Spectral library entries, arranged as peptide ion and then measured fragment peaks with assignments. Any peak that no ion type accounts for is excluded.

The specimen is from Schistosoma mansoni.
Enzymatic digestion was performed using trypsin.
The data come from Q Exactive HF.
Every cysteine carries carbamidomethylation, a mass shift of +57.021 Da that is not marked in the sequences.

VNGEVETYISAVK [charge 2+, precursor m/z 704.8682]
  102.055 (15%) immonium E
  129.102 (11%) y1-H2O
  130.086 (9%) y1-NH3
  136.075 (18%) immonium Y
  147.112 (22%) y1
  172.071 (9%) NG internal
  183.113 (5%) IS-H2O internal
  187.071 (4%) GE internal
  197.092 (23%) b2-NH3
  201.123 (8%) IS internal
  214.118 (33%) b2
  229.118 (7%) EV internal
  246.181 (12%) y2
  271.139 (18%) b3
  301.114 (28%) NGE internal
  317.218 (7%) y3
  382.173 (6%) b4-H2O
  383.154 (11%) b4-NH3
  400.183 (11%) b4
  404.249 (46%) y4
  517.333 (23%) y5
  680.396 (20%) y6
  781.445 (60%) y7
  892.471 (13%) y8-H2O
  910.483 (100%) y8
  1009.552 (72%) y9
  1195.618 (58%) y11
Certainty: very high, 99%

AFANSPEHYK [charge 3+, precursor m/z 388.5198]
  84.045 (9%) immonium E-H2O
  84.081 (20%) immonium K-NH3
  87.055 (4%) immonium N
  102.055 (10%) immonium E
  110.072 (7%) immonium H
  120.081 (100%) immonium F
  129.102 (28%) y1-H2O
  130.086 (7%) y1-NH3
  136.075 (7%) immonium Y
  147.113 (12%) y1
  186.087 (9%) AN internal
  191.117 (31%) a2
  219.112 (7%) b2
  301.129 (4%) HY internal
  310.176 (3%) y2
  364.162 (4%) PEH internal
  447.236 (11%) y3
  451.193 (2%) SPEH internal
  576.277 (4%) y4
  673.328 (21%) y5
  760.362 (15%) y6
  857.380 (2%) y7-NH3
  874.404 (4%) y7
Certainty: very high, 99%

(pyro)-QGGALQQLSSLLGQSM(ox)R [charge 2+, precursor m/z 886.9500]
  175.118 (15%) y1
  269.124 (21%) a4
  297.119 (82%) b4
  345.189 (14%) y3-CH4SO
  382.208 (24%) a5
  409.184 (16%) y3
  410.203 (80%) b5
  530.269 (42%) y5-CH4SO
  594.267 (37%) y5
  666.318 (32%) b7
  707.348 (19%) y6
  779.404 (27%) b8
  930.499 (84%) y9-CH4SO
  994.497 (67%) y9
  1043.581 (100%) y10-CH4SO
Certainty: very high, 99%